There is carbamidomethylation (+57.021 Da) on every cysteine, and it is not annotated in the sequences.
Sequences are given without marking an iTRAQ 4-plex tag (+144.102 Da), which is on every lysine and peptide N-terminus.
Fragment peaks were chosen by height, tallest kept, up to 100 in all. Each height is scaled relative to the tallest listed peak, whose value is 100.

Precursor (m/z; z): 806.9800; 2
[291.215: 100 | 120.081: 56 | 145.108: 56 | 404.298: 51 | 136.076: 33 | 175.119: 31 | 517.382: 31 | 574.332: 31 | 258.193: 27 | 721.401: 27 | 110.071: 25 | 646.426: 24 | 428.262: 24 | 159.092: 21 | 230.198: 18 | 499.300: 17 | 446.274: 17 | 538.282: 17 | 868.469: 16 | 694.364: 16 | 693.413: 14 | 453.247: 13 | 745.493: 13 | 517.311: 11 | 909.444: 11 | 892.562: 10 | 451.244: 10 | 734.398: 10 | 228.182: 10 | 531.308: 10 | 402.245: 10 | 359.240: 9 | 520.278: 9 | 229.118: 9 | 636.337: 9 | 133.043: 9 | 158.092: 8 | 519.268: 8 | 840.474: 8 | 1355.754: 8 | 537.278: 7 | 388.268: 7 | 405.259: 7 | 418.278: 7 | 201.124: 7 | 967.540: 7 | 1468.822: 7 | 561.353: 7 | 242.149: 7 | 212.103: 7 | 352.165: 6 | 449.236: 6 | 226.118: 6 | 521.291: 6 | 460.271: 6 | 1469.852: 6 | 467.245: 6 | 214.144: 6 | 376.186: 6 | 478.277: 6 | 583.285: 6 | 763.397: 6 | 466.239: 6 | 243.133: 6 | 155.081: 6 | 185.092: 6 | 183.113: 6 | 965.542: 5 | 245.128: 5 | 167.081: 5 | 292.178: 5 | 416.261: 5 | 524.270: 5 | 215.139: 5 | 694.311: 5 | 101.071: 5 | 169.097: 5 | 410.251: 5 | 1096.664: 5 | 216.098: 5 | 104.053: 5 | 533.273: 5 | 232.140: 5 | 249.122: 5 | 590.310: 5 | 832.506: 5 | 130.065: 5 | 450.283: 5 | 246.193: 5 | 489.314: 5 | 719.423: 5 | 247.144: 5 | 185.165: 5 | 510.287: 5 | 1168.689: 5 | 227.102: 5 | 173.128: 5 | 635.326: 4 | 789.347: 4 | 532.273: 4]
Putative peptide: LTSAGFFVELLK [99%]
Chemical formula: C72[13C]6H125N15[15N]2O19; Precursor mass error: -1.6 ppm; Intensity explained: 53%; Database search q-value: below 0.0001; Stretches of unproven order: none
Fragment ions: 291.215 y1, 404.298 y2, 517.382 y3, 646.426 y4, 745.493 y5, 892.562 y6, 1096.664 y8, 258.193 b1, 359.240 b2, 446.274 b3, 517.311 b4, 574.332 b5, 721.401 b6, 868.469 b7, 967.540 b8, 428.262 b3-H2O, 499.300 b4-H2O, 230.198 a1, 418.278 a3, 489.314 a4, 840.474 a7, 201.124 VE-CO internal, 215.139 EL-CO internal, 216.098 SAG internal, 229.118 VE internal, 243.133 EL internal, 247.144 FV internal, 352.165 GFF internal, 376.186 FVE internal, 120.081 Imm-F, 145.108 cleaved tag

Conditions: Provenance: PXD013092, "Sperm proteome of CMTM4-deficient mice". The sample is from Mus musculus. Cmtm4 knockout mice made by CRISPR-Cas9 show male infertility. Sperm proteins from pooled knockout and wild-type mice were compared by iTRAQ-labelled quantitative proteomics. Sample details: material: sperm; itraq mix: Cmtm4 knockout and wild type. Digestion of the proteins employed trypsin. The mass spectrometer used for acquisition was Q Exactive.